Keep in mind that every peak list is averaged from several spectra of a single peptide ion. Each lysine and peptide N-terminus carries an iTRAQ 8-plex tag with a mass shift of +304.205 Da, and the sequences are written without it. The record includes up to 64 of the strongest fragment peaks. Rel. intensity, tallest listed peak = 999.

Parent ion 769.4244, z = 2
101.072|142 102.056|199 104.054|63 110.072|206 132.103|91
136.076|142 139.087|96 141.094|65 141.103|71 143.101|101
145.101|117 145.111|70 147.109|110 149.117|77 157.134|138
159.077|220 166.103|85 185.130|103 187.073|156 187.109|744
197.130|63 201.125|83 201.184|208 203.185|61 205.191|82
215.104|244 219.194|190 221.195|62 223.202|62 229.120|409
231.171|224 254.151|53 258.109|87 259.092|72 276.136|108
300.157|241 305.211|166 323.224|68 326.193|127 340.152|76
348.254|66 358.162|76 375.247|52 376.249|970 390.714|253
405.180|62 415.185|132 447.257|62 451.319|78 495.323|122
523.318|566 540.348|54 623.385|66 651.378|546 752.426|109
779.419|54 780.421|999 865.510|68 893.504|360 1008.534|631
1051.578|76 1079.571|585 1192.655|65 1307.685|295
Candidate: AFQELN(deam)AIDVL
ID confidence: firm
Other candidates: n/a
Elemental formula: C63[13C]7H112N15[15N]O22
Calculated monoisotopic mass: 1536.8342 Da
Explained intensity: 77%
Cleavages seen: 10 of 10
From protein: Fructose-bisphosphate aldolase class 2 (fbaA, P0AB71)
Position in protein: 349-359
Organism: Escherichia coli
Order not fixed by the main ion series: none
Assigned peaks: 101.072 -> imm Q, 102.056 -> imm E, 132.103 -> y1, 157.134 -> int(AI-CO), 159.077 -> int(N(deam)A-CO), 185.130 -> int(AI), 187.073 -> int(N(deam)A), 187.109 -> int(DV-CO), 201.125 -> int(LN(deam)-CO), 215.104 -> int(DV), 229.120 -> int(LN(deam)), 231.171 -> y2, 258.109 -> int(QE), 276.136 -> int(FQ), 300.157 -> int(LN(deam)A), 305.211 -> intact tag, 340.152 -> int(ELN(deam)-H2O), 348.254 -> a1, 358.162 -> int(ELN(deam)), 376.249 -> b1, 405.180 -> int(FQE), 415.185 -> int(N(deam)AID), 495.323 -> a2, 523.318 -> b2, 623.385 -> a3, 651.378 -> b3, 752.426 -> a4, 780.421 -> b4, 865.510 -> a5, 893.504 -> b5, 1008.534 -> b6, 1051.578 -> a7, 1079.571 -> b7, 1192.655 -> b8, 1307.685 -> b9

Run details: Sample source (organism): Escherichia coli. Which fragmentation method? HCD.